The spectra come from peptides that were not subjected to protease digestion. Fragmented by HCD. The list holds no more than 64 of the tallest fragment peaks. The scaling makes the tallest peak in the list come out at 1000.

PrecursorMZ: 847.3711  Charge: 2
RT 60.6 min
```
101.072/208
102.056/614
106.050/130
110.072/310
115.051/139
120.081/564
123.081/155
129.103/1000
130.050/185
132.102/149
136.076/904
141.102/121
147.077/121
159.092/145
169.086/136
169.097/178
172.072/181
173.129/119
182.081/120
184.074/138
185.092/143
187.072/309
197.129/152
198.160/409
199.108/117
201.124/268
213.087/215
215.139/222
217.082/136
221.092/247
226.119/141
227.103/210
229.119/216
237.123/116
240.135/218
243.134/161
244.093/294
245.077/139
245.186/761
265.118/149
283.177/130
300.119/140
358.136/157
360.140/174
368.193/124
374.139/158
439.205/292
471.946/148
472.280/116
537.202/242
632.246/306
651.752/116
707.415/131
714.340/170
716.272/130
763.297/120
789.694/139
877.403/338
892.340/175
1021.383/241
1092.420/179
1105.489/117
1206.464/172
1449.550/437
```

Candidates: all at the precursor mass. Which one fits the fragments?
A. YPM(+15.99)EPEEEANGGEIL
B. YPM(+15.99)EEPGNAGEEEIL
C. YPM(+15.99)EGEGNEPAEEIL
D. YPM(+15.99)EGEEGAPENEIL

Candidate A: YPM(+15.99)EPEEEANGGEIL.

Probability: 99%
What each peak is:
* 132.10 = y1
* 245.19 = y2
* 537.20 = b4
* 763.30 = b6
* 892.34 = b7
* 1021.38 = b8
* 1092.42 = b9
* 1206.46 = b10
* 1449.55 = b13
* 244.09 = GGE internal
* 358.14 = NGGE internal
* 374.14 = PM(+15.99)E internal
* 102.06 = imm(E)
* 136.08 = imm(Y)